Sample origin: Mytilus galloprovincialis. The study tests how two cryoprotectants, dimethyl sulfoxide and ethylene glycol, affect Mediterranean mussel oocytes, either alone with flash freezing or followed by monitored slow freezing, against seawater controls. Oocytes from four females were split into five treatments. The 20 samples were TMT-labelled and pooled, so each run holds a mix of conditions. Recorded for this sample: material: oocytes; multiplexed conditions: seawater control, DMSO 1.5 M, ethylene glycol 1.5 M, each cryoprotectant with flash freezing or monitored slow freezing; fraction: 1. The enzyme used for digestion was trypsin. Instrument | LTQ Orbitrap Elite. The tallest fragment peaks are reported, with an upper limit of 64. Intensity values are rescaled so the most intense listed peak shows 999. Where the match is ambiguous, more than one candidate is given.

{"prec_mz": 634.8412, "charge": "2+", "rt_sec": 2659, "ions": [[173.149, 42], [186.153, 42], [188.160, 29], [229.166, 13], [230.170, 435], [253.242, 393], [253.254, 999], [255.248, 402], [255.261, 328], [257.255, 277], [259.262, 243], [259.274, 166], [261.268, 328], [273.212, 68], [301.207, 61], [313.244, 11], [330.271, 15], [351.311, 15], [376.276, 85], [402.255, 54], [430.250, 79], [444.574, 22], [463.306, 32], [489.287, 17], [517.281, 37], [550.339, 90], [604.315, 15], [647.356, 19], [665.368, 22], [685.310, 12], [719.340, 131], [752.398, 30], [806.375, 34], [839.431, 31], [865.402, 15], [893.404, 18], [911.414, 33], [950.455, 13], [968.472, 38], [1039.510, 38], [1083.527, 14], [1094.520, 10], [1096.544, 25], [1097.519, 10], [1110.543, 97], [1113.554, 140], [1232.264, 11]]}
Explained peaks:
376.28	y1 +K(+229.16)
463.31	y2 +S
550.34	y3 +S
665.37	y4 +D
752.40	y5 +S
839.43	y6 +S
968.47	y7 +E
301.21	b1 +(+229.16)-A
430.25	b2 +E
517.28	b3 +S
604.32	b4 +S
719.34	b5 +D
806.38	b6 +S
893.40	b7 +S
647.36	y4-H2O
950.46	y7-H2O
273.21	a1
402.26	a2
489.29	a3
230.17	intact tag
Best match: (+229.16)-AESSDSSK(+229.16)
Match confidence: 0.99
Formula: C46[13C]8H91N11[15N]2O21
Calculated monoisotopic mass: 1267.6662 Da
Explained intensity: 26%
Bond coverage: 7 of 7
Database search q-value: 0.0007
Source protein: Endonuclease/exonuclease/phosphatase domain-containing protein (MGAL_10B017030, A0A8B6C964)